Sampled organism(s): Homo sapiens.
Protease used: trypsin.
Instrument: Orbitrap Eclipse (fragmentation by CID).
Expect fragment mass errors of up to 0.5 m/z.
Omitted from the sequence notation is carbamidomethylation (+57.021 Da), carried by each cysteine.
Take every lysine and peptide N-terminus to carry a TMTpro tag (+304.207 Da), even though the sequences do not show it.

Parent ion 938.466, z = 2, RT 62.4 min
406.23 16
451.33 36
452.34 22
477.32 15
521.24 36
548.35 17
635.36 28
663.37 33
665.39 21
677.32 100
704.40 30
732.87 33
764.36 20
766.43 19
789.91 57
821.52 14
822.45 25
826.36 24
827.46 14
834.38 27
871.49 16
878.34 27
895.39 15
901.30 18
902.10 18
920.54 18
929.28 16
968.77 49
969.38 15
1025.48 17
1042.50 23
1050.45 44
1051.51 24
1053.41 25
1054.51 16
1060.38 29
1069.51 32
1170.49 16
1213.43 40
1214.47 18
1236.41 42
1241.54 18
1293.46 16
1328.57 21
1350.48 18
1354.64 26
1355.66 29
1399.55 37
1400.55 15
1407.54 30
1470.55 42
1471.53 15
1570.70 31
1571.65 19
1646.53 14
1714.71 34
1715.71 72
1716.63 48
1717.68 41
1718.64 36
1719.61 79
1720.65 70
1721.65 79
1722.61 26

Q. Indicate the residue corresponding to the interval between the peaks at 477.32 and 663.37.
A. The observed gap, 186.05, agrees with the residue mass of tryptophan (W), 186.08.

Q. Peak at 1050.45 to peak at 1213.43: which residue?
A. gap=162.98; residue=tyrosine (Y); residue mass=163.06

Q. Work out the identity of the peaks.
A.
| m/z | ion |
|---|---|
| 406.23 | b1 |
| 477.32 | b2 |
| 548.35 | y4 |
| 635.36 | a3 |
| 663.37 | b3 |
| 826.36 | b4 |
| 827.46 | b4 13C |
| 834.38 | y7 |
| 895.39 | b5-18 |
| 929.28 | parent-18(2+) |
| 1042.50 | b6 |
| 1050.45 | y9 |
| 1051.51 | y9 13C |
| 1170.49 | b7 |
| 1213.43 | y10 |
| 1214.47 | y10 13C |
| 1241.54 | b8 |
| 1328.57 | b9 |
| 1399.55 | y11 |
| 1400.55 | y11 13C |
| 1470.55 | y12 |
| 1471.53 | y12 13C |
| 1570.70 | b11 |
| 1571.65 | b11 13C |

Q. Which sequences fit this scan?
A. TAWYSEQASLEMR
Estimated confidence: confident, 99%
Next best: none close

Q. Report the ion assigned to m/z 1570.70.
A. At m/z 1570.70: b11, corresponding to the first 11 residues (TAWYSEQASLE), charge 1+.

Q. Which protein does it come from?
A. C-terminal-binding protein 2 (CTBP2, P56545), residues 322 to 334.

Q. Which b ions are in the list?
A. b1, b2, b3, b4, b6, b7, b8, b9 and b11.